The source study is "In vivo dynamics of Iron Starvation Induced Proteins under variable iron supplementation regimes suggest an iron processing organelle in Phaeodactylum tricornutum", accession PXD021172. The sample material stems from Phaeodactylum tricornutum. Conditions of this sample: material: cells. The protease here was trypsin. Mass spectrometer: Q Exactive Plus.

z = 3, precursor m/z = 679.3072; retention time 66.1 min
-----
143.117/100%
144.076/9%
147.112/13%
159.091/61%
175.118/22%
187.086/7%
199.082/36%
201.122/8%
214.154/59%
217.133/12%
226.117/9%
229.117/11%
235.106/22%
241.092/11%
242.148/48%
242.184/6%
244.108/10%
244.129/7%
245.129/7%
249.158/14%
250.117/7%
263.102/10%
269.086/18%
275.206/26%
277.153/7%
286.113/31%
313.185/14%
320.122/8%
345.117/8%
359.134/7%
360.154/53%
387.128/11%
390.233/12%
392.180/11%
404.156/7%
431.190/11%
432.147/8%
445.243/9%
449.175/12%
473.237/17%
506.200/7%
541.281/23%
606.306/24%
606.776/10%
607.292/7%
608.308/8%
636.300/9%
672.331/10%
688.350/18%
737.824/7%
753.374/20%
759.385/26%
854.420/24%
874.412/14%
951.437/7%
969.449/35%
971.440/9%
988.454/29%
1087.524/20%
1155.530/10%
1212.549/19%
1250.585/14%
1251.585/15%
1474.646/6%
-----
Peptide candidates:
- (cam)-NNYLDFGWDTFSEDKK | 60%
Neutral mass: 2034.900 Da
Assignments:
-----
143.117/100% <unknown>
144.076/9% <a1>
147.112/13% <y1>
159.091/61% <imm W>
175.118/22% <unknown>
187.086/7% <unknown>
199.082/36% <unknown>
201.122/8% <unknown>
214.154/59% <unknown>
217.133/12% <unknown>
226.117/9% <unknown>
229.117/11% <unknown>
235.106/22% <unknown>
241.092/11% <unknown>
242.148/48% <unknown>
242.184/6% <unknown>
244.108/10% <unknown>
244.129/7% <unknown>
245.129/7% <unknown>
249.158/14% <unknown>
250.117/7% <unknown>
263.102/10% <unknown>
269.086/18% <b2-NH3>
275.206/26% <y2>
277.153/7% <unknown>
286.113/31% <b2>
313.185/14% <unknown>
320.122/8% <int DFG>
345.117/8% <unknown>
359.134/7% <int GWD>
360.154/53% <unknown>
387.128/11% <unknown>
390.233/12% <y3>
392.180/11% <int YLD>
404.156/7% <unknown>
431.190/11% <unknown>
432.147/8% <b3-NH3>
445.243/9% <unknown>
449.175/12% <b3>
473.237/17% <unknown>
506.200/7% <int DFGW>
541.281/23% <unknown>
606.306/24% <y5>
606.776/10% <y10²⁺>
607.292/7% <unknown>
608.308/8% <unknown>
636.300/9% <unknown>
672.331/10% <unknown>
688.350/18% <unknown>
737.824/7% <y12²⁺>
753.374/20% <y6>
759.385/26% <unknown>
854.420/24% <y7>
874.412/14% <unknown>
951.437/7% <y8-H2O>
969.449/35% <y8>
971.440/9% <unknown>
988.454/29% <unknown>
1087.524/20% <unknown>
1155.530/10% <y9>
1212.549/19% <y10>
1250.585/14% <unknown>
1251.585/15% <unknown>
1474.646/6% <y12>
-----